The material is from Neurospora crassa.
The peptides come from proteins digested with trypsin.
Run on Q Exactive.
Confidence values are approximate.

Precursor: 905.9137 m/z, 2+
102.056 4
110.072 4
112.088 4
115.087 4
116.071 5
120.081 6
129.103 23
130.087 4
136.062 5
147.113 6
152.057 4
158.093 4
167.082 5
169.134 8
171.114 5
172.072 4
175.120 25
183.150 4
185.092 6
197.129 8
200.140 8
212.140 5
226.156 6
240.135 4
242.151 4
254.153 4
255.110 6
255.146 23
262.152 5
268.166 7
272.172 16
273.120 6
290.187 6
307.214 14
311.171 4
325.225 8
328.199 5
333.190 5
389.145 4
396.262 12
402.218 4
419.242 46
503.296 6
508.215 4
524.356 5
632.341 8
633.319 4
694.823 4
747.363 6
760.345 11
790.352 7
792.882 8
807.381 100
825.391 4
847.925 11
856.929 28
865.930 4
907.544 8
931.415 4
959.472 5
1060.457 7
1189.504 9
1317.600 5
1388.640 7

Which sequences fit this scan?
KPVAKEES(ph)DDEAVASR (high, 99%)

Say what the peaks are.
E immonium at 102.056, R-NH3 immonium at 112.088, y1-NH3 at 158.093, y1 at 175.120, b2 at 226.156, internal AVA at 242.151, y2 at 262.152, internal PVA at 268.166, b3-H2O at 307.214, b3 at 325.225, y3 at 333.190, b4 at 396.262, y5 at 503.296, b5 at 524.356, y6 at 632.341, y13-H3PO4++ at 694.823, y7 at 747.363, y15-H3PO4++ at 792.882, parent-H3PO4++ at 856.929, y10-H3PO4 at 1060.457, y11-H3PO4 at 1189.504, y12-H3PO4 at 1317.600, y13-H3PO4 at 1388.640

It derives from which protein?
Casein kinase substrate phosphoprotein PP28 domain-containing protein (NCU06101, Q7S5I6), residues 145 to 160.

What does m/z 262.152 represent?
Peak m/z 262.152 -> y2: the last 2 residues (SR), charge 1+.